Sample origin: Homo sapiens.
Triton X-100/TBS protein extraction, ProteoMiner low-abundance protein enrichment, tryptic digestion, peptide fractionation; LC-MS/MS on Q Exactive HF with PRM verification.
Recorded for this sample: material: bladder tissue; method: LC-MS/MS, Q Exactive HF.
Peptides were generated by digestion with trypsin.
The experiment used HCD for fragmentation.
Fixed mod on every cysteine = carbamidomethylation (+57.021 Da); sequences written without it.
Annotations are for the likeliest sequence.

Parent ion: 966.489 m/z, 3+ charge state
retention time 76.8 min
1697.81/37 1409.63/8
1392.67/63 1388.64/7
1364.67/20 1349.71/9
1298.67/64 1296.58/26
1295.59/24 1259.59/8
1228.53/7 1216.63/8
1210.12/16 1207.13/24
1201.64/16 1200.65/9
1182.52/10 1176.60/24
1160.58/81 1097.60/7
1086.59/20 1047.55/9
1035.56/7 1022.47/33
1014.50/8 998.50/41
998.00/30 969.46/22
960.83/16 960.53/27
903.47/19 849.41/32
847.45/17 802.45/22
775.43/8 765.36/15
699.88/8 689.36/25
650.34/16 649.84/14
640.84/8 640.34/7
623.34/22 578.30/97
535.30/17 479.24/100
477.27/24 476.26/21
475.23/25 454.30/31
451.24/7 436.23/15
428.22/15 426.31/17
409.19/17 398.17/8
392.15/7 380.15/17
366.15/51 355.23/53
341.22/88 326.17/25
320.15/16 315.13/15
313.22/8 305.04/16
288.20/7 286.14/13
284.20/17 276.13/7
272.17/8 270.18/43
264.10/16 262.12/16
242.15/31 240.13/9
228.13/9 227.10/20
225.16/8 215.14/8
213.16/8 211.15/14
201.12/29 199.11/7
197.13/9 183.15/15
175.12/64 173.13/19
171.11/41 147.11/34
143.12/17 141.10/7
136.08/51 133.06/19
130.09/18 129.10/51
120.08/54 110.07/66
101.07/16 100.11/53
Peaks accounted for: 175.12 = y1 +R, 1392.67 = y12, 1697.81 = y15 +PAH, 849.41 = y15^2, 998.00 = y18^2 +PTV, 1160.58 = y21^2 +PEV, 1210.12 = y22^2 +V, 366.15 = b3 +[+43.0058]-ANH, 479.24 = b4 +L, 578.30 = b5 +V, 903.47 = b8 +PEV, 1200.65 = b11 +PTV, 640.84 = b12-NH3^2, 451.24 = a4, 228.13 = int(VAG), 326.17 = int(VPE), 623.34 = int(PEVPTV), 110.07 = imm. H, 136.08 = imm. Y, 998.50 = y18^2 M+1
Peptide candidates:
1) [+43.0058]-ANHLVPEVPTVPAHPLTYEEEEVAGR | high, 90%
Chemical formula: C128H197N35O42
Precursor neutral mass: 2896.445 Da
Order not shown by the fragments: A1-H3, P6-V8, P9-V11, P12-H14, P15-G25